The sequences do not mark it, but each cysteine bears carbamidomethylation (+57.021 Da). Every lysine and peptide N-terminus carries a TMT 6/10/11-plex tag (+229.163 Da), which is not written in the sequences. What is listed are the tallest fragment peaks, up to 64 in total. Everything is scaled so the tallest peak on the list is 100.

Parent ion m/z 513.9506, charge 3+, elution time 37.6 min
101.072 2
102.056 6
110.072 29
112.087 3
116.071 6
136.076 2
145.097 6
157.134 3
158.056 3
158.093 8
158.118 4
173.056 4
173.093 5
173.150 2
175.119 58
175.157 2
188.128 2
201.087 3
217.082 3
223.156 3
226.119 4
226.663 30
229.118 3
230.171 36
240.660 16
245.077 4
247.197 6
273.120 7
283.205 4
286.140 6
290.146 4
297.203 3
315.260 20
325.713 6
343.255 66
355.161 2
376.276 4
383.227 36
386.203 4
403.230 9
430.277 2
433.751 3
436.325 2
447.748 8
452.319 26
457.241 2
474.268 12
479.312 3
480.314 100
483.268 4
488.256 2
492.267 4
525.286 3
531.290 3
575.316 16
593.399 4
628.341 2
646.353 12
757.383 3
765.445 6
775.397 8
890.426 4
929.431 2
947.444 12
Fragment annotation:
y_1 175.119
y_2 290.146
y_3 403.230
y_4 474.268
y_5 575.316
y_6 646.353
y_7 775.397
y_8 890.426
y_9 947.444
b_1 343.255
b_2 480.314
b_2(2+) 240.660
b_3 593.399
b_3(2+) 297.203
b_4(2+) 325.713
b_5 765.445
b_5(2+) 383.227
b_6(2+) 447.748
b_7(2+) 483.268
y_1-17 158.093
y_2-17 273.120
y_3-17 386.203
y_4-17 457.241
y_6-18 628.341
y_7-18 757.383
y_9-18 929.431
a_1 315.260
a_2 452.319
AT-28 internal 145.097
GD internal 173.056
AT internal 173.093
EA internal 201.087
DE-28 internal 217.082
LD internal 229.118
DE internal 245.077
IGD internal 286.140
imm. E 102.056
imm. H 110.072
imm. R-17 112.087
whole tag 230.171
Ranking: {"LHIGDEATALDR": "near certain"}
Chemical formula: C63[13C]4H111N18[15N]O22
Precursor mass error: +2.9 ppm
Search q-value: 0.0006
From protein: Dual specificity phosphatase 29 (Dusp29, Q8BK84)
Taxon: Mus musculus
Observed mass: 1538.830 Da

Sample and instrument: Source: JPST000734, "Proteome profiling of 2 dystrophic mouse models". The material is from Mus musculus. The sample: strain: C57BL/6 background; material: tibialis anterior muscle; health: mixed: healthy and Duchenne muscular dystrophy models; time: 16 weeks of age; multiplexed genotypes: wild type, mdx, mdx52 (3 mice each); fraction: IEF fraction 44. The enzyme used for digestion was trypsin. Setup: Q Exactive, HCD.